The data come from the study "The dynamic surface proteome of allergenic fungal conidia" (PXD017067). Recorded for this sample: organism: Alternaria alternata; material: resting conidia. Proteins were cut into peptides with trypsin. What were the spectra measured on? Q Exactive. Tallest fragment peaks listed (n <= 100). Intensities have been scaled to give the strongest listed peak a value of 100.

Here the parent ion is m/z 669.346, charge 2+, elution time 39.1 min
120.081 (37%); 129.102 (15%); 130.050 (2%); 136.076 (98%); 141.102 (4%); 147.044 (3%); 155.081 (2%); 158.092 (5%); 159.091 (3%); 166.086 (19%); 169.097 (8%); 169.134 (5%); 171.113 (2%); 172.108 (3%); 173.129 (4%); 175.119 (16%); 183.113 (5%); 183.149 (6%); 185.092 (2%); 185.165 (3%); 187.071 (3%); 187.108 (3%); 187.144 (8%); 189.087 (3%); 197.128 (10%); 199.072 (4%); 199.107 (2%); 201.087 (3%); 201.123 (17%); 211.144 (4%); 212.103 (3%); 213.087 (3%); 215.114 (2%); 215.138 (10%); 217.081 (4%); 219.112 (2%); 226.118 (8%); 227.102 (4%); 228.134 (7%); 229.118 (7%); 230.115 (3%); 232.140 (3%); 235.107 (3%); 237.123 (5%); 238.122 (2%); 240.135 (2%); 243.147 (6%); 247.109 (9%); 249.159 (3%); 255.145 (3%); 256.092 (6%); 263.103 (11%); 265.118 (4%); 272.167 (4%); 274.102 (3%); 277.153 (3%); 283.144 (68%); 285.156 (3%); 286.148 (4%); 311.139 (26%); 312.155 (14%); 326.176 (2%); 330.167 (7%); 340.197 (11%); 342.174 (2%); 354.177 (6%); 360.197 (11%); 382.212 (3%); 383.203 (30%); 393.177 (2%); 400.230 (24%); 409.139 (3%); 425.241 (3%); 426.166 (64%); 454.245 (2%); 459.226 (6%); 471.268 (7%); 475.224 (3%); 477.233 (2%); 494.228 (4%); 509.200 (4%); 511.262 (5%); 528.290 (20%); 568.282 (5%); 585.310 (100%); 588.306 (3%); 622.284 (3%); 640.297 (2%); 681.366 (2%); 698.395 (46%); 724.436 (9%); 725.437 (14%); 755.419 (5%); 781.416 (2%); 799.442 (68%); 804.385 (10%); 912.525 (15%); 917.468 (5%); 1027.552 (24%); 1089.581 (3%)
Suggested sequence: YFDITIGGAPAGR (very strong)
Modified residues: none
Elemental formula: C61H92N16O18
Theoretical neutral mass: 1336.6776 Da
Intensity explained: 74%
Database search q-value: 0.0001
Precursor neutral mass: 1336.677 Da
Explained peaks: {"175.12": "y1", "232.14": "y2", "400.23": "y4", "471.27": "y5", "528.29": "y6", "585.31": "y7", "698.40": "y8", "799.44": "y9", "912.53": "y10", "1027.55": "y11", "311.14": "b2", "426.17": "b3", "640.30": "b5", "158.09": "y1-NH3", "215.11": "y2-NH3", "286.15": "y3-NH3", "383.20": "y4-NH3", "454.25": "y5-NH3", "511.26": "y6-NH3", "568.28": "y7-NH3", "681.37": "y8-NH3", "622.28": "b5-H2O", "283.14": "a2", "141.10": "AP-CO internal", "169.10": "AP internal", "171.11": "IG internal", "187.14": "IT-CO internal", "197.13": "IT-H2O internal", "201.12": "DI-CO internal", "215.14": "IT internal", "226.12": "GAP internal", "228.13": "IGG internal", "229.12": "DI internal", "235.11": "FD-CO internal", "240.14": "APA internal", "263.10": "FD internal", "312.16": "DIT-H2O internal", "330.17": "DIT internal", "477.23": "FDIT internal", "120.08": "imm(F)", "136.08": "imm(Y)"}